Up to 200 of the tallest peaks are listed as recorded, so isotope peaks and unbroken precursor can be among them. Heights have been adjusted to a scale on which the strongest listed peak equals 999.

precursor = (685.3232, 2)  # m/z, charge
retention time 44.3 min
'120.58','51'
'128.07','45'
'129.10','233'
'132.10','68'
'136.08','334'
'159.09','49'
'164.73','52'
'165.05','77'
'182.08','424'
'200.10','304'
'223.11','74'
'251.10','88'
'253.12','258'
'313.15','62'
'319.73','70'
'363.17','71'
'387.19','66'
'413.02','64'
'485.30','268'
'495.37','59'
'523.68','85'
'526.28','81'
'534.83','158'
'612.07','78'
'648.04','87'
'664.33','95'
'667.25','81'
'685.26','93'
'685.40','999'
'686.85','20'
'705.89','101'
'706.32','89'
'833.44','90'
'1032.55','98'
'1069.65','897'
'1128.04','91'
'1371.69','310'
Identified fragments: 182.08 is y(1)+ +Y; 253.12 is y(2)+ +A; 664.33 is y(7)+; 200.10 is b(2)+ +AQ; 363.17 is b(3)+ +Y; 706.32 is b(6)+ +SQQ; 313.15 is internal PASG; 136.08 is imm(Y)
Best hit: AQYSQQPASGVAY
ID confidence: 90%
Modifications: none | Chemical formula: C60H88N16O21 | Intensity explained: 27% | Backbone bonds with an ion: 5 of 12 | Measured neutral mass: 1368.632 Da | Stretches of unproven order: A1-Q2, S4-Q6, P7-V11

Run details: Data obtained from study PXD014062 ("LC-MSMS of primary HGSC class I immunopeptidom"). Taxonomy: Homo sapiens. Survey of the MHC class I immunopeptidome of primary high-grade serous ovarian cancer tumors to find tumor-specific antigens, including those from non-exonic and aberrantly expressed sequences. Each tumor was analysed separately, with some tumors injected twice; there are no treatment or control groups. Tumor homogenized in CHAPS lysis buffer; MHC class I peptides immunoprecipitated with W6/32 antibody beads, dried; nano-LC C18 56-min gradient on Q Exactive HF, data-dependent top-20 MS/MS. The sample: material: ovarian tumor tissue; clinical group: high-grade serous ovarian carcinoma; extract: MHC class I immunoprecipitated peptides (W6/32). Protease digestion: not performed. Recorded on Q Exactive HF.